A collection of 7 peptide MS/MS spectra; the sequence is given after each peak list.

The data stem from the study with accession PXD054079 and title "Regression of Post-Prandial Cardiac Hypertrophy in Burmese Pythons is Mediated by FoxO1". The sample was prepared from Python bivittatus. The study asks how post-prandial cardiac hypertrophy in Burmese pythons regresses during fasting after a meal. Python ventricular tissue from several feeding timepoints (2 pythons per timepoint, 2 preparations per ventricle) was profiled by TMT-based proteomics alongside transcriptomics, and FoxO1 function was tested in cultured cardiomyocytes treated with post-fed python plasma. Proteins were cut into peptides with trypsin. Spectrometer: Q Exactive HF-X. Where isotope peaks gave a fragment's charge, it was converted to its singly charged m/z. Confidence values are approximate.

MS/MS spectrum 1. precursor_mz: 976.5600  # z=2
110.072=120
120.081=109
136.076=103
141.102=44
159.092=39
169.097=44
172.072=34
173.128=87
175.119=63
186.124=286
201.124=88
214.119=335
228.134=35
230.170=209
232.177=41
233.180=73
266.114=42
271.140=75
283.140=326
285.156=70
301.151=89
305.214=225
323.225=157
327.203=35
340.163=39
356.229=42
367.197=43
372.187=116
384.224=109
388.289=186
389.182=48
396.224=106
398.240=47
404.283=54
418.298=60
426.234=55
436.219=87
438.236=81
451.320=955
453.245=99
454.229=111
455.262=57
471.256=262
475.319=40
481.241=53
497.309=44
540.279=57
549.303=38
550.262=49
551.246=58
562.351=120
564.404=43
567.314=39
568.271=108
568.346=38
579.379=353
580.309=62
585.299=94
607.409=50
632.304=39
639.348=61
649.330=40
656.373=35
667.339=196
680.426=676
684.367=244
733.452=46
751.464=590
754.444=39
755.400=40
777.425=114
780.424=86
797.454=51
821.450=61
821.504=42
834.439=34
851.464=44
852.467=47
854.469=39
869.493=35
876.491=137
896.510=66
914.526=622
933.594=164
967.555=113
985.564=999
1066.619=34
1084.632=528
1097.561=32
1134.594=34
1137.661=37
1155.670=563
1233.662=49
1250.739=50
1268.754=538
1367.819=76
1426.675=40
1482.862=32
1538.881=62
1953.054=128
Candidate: NVSLGNVLAVAYATQK[TMTpro] [0.99]
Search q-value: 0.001
Stretches of unproven order: N1-V2
Fragment matches:
- 136.076: Imm-Y
- 172.072: int GN
- 173.128: int SL-CO
- 186.124: a2
- 201.124: int SL
- 214.119: b2
- 271.140: int GNV
- 283.140: b3-H2O
- 285.156: int LGN
- 301.151: b3
- 305.214: whole tag
- 327.203: int NVL
- 372.187: int SLGN
- 384.224: int LGNV
- 396.224: b4-H2O
- 398.240: int NVLA
- 451.320: y1
- 453.245: b5-H2O
- 454.229: b5-NH3
- 471.256: b5
- 562.351: y2-NH3
- 568.271: b6-NH3
- 579.379: y2
- 585.299: b6
- 656.373: a7
- 667.339: b7-NH3
- 680.426: y3
- 684.367: b7
- 733.452: y4-H2O
- 751.464: y4
- 780.424: b8-NH3
- 797.454: b8
- 851.464: b9-NH3
- 852.467: b9-NH3+i
- 896.510: y5-H2O
- 914.526: y5
- 967.555: b10
- 985.564: y6
- 1066.619: y7-H2O
- 1084.632: y7
- 1137.661: y8-H2O
- 1155.670: y8
- 1250.739: y9-H2O
- 1268.754: y9
- 1367.819: y10
- 1538.881: y12

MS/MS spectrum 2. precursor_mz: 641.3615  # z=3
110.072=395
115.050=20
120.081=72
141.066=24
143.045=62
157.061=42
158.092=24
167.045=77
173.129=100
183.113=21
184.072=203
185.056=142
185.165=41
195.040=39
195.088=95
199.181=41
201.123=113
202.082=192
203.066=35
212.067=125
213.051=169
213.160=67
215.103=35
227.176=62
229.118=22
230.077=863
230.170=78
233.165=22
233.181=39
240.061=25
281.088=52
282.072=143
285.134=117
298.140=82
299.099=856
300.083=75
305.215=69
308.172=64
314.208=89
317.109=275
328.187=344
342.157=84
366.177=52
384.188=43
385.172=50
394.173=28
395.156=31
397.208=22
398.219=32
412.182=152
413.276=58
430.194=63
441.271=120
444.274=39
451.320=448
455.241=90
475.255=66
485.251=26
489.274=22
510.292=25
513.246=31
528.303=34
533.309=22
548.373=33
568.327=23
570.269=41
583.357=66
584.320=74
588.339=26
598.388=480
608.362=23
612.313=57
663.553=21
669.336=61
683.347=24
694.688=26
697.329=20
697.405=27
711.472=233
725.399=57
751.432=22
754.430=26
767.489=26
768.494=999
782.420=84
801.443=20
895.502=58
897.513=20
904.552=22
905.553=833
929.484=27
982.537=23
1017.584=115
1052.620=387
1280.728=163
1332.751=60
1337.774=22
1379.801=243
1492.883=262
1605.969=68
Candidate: NDSIIVDIFHGLFK[TMTpro] [0.99]
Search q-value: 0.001
Stretches of unproven order: N1-D2
Fragment matches:
- 110.072: Imm-H
- 120.081: Imm-F
- 173.129: int SI-CO
- 183.113: int SI-H2O
- 185.056: int DS-H2O
- 185.165: int IV-CO
- 195.088: int HG
- 199.181: int II-CO
- 201.123: int SI
- 202.082: a2
- 203.066: int DS
- 212.067: b2-H2O
- 213.051: b2-NH3
- 213.160: int IV
- 215.103: int VD
- 227.176: int II
- 229.118: int DI
- 230.077: b2
- 285.134: int FH
- 299.099: b3-H2O
- 300.083: b3-NH3
- 305.215: whole tag
- 308.172: int HGL
- 314.208: int SII
- 317.109: b3
- 328.187: int IVD
- 342.157: int FHG
- 398.219: int IFH
- 412.182: b4-H2O
- 413.276: int SIIV
- 430.194: b4
- 441.271: int IIVD
- 451.320: y1
- 455.241: int IFHG
- 475.255: int VDIF
- 513.246: int DIFH
- 583.357: y7^2
- 598.388: y2
- 711.472: y3
- 768.494: y4
- 905.553: y5
- 1052.620: y6
- 1280.728: y8
- 1379.801: y9
- 1492.883: y10
- 1605.969: y11

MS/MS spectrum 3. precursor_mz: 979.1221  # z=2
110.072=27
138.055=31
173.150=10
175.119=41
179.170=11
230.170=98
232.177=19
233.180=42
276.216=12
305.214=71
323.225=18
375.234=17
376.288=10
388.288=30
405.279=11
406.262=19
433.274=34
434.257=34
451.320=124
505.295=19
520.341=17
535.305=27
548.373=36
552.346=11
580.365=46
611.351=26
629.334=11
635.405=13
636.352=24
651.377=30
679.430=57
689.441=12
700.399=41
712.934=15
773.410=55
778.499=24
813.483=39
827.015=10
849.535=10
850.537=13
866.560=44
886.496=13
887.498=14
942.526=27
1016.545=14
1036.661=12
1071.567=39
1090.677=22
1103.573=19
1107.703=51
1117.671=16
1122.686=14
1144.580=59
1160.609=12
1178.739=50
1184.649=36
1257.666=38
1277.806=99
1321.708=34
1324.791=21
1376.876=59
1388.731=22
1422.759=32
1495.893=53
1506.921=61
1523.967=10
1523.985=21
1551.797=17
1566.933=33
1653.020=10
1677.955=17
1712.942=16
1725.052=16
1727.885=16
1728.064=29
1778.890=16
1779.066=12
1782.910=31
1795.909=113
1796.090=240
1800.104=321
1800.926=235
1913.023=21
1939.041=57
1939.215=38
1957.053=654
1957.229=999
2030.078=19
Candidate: [TMTpro]-EK[TMTpro]LQAVVEK[TMTpro] as its M+1 isotope [0.90]
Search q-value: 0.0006
Stretches of unproven order: L3-Q4
Fragment matches:
- 305.214: whole tag
- 406.262: a1
- 434.257: b1
- 451.320: y1
- 580.365: y2
- 679.430: y3
- 778.499: y4
- 849.535: y5
- 850.537: y5+i
- 866.560: b2
- 1090.677: y7
- 1107.703: b4
- 1178.739: b5
- 1277.806: b6
- 1376.876: b7

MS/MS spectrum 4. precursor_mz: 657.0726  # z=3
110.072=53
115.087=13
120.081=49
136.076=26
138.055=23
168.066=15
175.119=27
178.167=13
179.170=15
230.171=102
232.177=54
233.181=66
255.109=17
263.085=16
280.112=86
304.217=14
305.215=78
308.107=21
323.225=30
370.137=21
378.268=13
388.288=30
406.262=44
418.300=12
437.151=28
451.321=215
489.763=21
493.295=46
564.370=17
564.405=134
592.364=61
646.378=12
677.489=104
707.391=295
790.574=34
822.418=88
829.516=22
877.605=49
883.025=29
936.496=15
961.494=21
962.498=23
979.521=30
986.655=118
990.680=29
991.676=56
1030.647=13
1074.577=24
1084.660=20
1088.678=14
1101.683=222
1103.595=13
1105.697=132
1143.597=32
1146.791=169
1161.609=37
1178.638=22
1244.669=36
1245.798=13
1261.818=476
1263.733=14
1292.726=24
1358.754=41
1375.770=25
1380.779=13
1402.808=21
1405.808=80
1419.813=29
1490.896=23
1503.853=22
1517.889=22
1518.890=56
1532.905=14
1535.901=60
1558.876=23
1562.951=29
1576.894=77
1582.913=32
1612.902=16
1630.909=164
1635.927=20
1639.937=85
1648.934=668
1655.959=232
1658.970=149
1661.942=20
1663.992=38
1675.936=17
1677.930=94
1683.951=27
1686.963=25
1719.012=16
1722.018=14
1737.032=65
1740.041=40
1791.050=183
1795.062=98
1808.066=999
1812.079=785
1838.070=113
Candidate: [TMTpro]-TSVDDRLSILLK[TMTpro] as its M+1 isotope [0.99]
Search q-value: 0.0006
Stretches of unproven order: none
Fragment matches:
- 305.215: whole tag
- 378.268: a1
- 406.262: b1
- 451.321: y1
- 489.763: b6^2
- 493.295: b2
- 564.370: a3
- 564.405: y2
- 592.364: b3
- 677.489: y3
- 707.391: b4
- 790.574: y4
- 822.418: b5
- 877.605: y5
- 961.494: b6-NH3
- 962.498: b6-NH3+i
- 1074.577: b7-NH3
- 1146.791: y7
- 1161.609: b8-NH3
- 1178.638: b8
- 1261.818: y8
- 1517.889: b11
- 1518.890: b11+i
- 1562.951: y11

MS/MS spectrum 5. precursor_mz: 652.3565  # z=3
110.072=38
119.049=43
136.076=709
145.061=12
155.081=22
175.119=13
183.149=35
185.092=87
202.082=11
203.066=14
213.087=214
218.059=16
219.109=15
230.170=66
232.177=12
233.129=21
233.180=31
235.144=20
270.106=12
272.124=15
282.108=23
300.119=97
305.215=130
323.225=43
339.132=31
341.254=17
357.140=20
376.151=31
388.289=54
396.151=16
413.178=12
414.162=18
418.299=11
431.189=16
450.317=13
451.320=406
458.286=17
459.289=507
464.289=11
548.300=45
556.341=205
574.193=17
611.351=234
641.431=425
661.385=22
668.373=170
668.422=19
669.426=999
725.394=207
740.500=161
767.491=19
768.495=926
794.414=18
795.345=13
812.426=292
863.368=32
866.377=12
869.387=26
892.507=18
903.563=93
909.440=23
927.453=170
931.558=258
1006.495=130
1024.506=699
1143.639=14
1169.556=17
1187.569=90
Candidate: [TMTpro]-PGPIVYPDSGGC[Carbamidomethyl]K[TMTpro] [0.99]
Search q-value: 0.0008
Stretches of unproven order: P1-G2
Fragment matches:
- 136.076: Imm-Y
- 145.061: int SG
- 155.081: int GP
- 185.092: int PD-CO
- 202.082: int SGG
- 203.066: int DS
- 213.087: int PD
- 218.059: int GC[Carbamidomethyl]
- 282.108: int PDS-H2O
- 300.119: int PDS
- 305.215: whole tag
- 357.140: int PDSG
- 376.151: int YPD
- 414.162: int PDSGG
- 451.320: y1
- 459.289: b2
- 556.341: b3
- 574.193: int PDSGGC[Carbamidomethyl]
- 611.351: y2
- 641.431: a4
- 668.373: y3
- 669.426: b4
- 725.394: y4
- 740.500: a5
- 768.495: b5
- 794.414: y5-H2O
- 812.426: y5
- 903.563: a6
- 909.440: y6-H2O
- 927.453: y6
- 931.558: b6
- 1006.495: y7-H2O
- 1024.506: y7
- 1143.639: b8
- 1169.556: y8-H2O
- 1187.569: y8

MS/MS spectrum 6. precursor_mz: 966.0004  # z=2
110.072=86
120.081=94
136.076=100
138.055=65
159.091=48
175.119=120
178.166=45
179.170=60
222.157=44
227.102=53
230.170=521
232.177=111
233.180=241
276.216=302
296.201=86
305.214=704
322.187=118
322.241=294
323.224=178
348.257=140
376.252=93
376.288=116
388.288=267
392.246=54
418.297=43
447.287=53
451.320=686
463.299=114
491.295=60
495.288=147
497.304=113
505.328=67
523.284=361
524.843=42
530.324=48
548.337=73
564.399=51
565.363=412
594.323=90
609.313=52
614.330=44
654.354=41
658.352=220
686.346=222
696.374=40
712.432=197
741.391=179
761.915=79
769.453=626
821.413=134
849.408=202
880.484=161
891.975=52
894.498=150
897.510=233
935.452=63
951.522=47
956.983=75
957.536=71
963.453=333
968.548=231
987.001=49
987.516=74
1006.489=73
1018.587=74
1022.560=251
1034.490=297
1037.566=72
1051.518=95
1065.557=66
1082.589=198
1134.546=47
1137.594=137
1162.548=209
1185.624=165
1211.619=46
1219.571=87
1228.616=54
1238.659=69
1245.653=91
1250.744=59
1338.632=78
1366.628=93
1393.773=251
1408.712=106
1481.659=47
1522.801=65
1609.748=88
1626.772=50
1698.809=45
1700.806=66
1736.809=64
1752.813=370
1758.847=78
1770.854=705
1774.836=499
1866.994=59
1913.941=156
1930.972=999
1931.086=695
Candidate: [TMTpro]-W[Dioxidation]YYNAQGFNK[TMTpro] [0.90]
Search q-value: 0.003
Stretches of unproven order: none
Fragment matches:
- 120.081: Imm-F
- 136.076: Imm-Y
- 159.091: Imm-W
- 305.214: whole tag
- 451.320: y1
- 495.288: a1
- 523.284: b1
- 548.337: y2-NH3
- 565.363: y2
- 658.352: a2
- 686.346: b2
- 712.432: y3
- 769.453: y4
- 821.413: a3
- 849.408: b3
- 880.484: y5-NH3
- 897.510: y5
- 935.452: a4
- 951.522: y6-NH3
- 963.453: b4
- 968.548: y6
- 1006.489: a5
- 1034.490: b5
- 1065.557: y7-NH3
- 1082.589: y7
- 1134.546: a6
- 1162.548: b6
- 1219.571: b7
- 1245.653: y8
- 1366.628: b8
- 1408.712: y9

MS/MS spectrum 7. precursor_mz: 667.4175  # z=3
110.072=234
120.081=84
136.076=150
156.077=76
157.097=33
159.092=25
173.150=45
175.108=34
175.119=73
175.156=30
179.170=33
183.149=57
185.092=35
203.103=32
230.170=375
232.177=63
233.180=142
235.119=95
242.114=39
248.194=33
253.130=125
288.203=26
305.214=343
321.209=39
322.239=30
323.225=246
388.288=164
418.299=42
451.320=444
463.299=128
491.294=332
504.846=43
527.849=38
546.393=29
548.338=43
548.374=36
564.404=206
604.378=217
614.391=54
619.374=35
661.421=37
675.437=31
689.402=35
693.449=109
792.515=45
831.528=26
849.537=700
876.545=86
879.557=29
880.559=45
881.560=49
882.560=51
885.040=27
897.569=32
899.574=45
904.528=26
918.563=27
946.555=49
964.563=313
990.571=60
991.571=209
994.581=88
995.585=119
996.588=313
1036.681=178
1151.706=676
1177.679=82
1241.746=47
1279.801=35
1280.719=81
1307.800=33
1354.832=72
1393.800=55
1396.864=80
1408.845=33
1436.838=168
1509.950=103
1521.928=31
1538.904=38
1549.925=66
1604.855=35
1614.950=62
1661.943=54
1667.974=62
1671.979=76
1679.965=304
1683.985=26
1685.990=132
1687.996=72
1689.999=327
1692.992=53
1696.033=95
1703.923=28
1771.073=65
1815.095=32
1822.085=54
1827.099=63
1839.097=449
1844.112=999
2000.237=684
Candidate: [TMTpro]-WLK[TMTpro]N[Deamidated]GVEIK[TMTpro] [0.99]
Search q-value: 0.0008
Stretches of unproven order: none
Fragment matches:
- 159.092: Imm-W
- 305.214: whole tag
- 451.320: y1
- 463.299: a1
- 491.294: b1
- 546.393: y2-H2O
- 564.404: y2
- 604.378: b2
- 661.421: int LK[TMTpro]N[Deamidated]
- 675.437: y3-H2O
- 693.449: y3
- 792.515: y4
- 831.528: y5-H2O
- 849.537: y5
- 946.555: y6-H2O
- 964.563: y6
- 1036.681: b3
- 1151.706: b4
- 1279.801: a6
- 1307.800: b6
- 1396.864: y7
- 1408.845: a7
- 1436.838: b7
- 1509.950: y8
- 1521.928: a8
- 1549.925: b8
- 2000.237: precursor